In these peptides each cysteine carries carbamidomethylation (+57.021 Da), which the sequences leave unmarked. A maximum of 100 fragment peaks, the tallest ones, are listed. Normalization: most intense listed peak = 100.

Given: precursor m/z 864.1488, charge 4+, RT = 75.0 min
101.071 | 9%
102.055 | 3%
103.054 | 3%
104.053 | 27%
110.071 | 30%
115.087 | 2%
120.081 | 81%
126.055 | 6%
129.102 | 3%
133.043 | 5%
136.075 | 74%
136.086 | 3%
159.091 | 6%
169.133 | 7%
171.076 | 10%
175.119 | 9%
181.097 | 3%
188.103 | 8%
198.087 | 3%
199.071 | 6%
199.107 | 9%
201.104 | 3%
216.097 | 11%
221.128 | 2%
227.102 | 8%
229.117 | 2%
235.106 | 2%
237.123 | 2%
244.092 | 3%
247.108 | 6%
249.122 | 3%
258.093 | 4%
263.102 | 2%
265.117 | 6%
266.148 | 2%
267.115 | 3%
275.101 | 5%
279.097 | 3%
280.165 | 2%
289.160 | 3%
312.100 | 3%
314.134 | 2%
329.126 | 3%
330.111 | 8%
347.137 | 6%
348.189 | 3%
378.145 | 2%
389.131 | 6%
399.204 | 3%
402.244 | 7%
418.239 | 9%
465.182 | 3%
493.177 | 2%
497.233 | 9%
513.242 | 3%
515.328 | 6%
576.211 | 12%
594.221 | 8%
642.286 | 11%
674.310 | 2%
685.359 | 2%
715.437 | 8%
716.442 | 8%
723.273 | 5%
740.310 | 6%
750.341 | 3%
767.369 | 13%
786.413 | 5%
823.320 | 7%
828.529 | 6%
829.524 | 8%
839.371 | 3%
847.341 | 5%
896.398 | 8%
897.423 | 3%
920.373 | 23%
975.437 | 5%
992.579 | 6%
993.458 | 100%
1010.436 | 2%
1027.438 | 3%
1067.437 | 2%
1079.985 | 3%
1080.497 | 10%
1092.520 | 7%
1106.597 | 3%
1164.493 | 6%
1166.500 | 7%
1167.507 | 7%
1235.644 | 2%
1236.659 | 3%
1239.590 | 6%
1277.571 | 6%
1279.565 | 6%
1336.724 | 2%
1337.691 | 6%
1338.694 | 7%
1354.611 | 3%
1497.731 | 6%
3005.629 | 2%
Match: QSMYTFVTSHLPPGFNEYDFVPESFDRDK
Probability correct: 90%
Not ruled out: nothing close
Mods: none | Elemental formula: C158H221N37O49S | Monoisotopic mass: 3452.5660 Da | Precursor mass error: +0.0 ppm | Explained intensity: 67% | Cleavage: one end was not made by the enzyme
Fragment annotation: 993.46 y(8); 120.08 imm F; 136.08 imm Y; 110.07 imm H; 104.05 imm M; 767.37 y(6); 642.29 int(PPGFNE); 216.10 b(2); 199.11 int(PE-CO); 101.07 a(1); 497.23 y(8)++; 418.24 y(3); 896.40 y(7); 227.10 int(PE); 594.22 b(5)-NH3; 330.11 b(3)-NH3; 188.10 a(2); 1092.52 y(9); 247.11 int(YT-H2O); 265.12 int(YT); 1239.59 y(10); 1277.57 b(11)-H2O; 199.07 b(2)-NH3; 1279.57 b(22)++; 1164.49 b(10)-H2O; 347.14 b(3); 740.31 b(6)-H2O; 975.44 y(8)-H2O; 279.10 int(YD); 249.12 int(TF); 348.19 int(TFV); 129.10 y(1)-H2O; 102.06 imm E; 839.37 b(7)-H2O; 1079.99 y(18)++; 244.09 int(NE); 1354.61 y(11); 1027.44 b(9)-H2O; 513.24 int(PPGFN); 198.09 b(2)-H2O; 329.13 b(3)-H2O; 750.34 y(6)-NH3; 235.11 int(SF); 237.12 int(YT-CO); 263.10 int(DF); 314.13 int(PES); 493.18 b(4)-NH3; 221.13 int(TF-CO)

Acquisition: Protein digestion was performed with trypsin. Mass spectrometer Q Exactive, fragmentation HCD.